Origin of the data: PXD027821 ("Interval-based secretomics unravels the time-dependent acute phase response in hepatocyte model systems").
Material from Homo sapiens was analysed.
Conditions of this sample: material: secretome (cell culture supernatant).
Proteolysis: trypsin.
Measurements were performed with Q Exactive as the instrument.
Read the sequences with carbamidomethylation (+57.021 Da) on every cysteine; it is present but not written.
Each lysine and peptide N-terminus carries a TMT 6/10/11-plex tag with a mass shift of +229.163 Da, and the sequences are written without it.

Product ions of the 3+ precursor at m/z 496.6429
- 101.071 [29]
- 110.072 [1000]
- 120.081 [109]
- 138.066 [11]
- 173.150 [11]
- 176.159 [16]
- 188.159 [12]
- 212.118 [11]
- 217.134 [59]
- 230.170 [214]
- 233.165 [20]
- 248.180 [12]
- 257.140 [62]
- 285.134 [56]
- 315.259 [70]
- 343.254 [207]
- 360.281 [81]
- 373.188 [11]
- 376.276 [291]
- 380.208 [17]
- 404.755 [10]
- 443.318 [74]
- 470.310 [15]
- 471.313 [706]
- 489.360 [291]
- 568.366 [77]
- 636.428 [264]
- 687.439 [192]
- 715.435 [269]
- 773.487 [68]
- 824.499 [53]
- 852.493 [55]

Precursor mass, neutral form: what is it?
By the relation M = (m/z − 1.00728) × 3, M is 1486.907 Da.

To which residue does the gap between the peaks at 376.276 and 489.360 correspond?
For a gap of 113.084, the match is leucine or isoleucine (L/I), with residue mass 113.084.

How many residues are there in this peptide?
Residue count: 8.

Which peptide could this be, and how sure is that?
IQPFHFIK [almost certain, 99%]

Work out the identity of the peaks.
101.071 imm Q, 110.072 imm H, 120.081 imm F, 230.170 tag ion, 257.140 internal FH-CO, 285.134 internal FH, 315.259 a1, 343.254 b1, 373.188 internal QPF, 376.276 y1, 443.318 a2, 471.313 b2, 489.360 y2, 568.366 b3, 636.428 y3, 687.439 a4, 715.435 b4, 773.487 y4, 824.499 a5, 852.493 b5

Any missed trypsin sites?
Missed cleavages: none.

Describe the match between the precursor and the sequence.
The computed m/z is 496.6428; the error is therefore +0.2 ppm.

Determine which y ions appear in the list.
y1, y2, y3 and y4.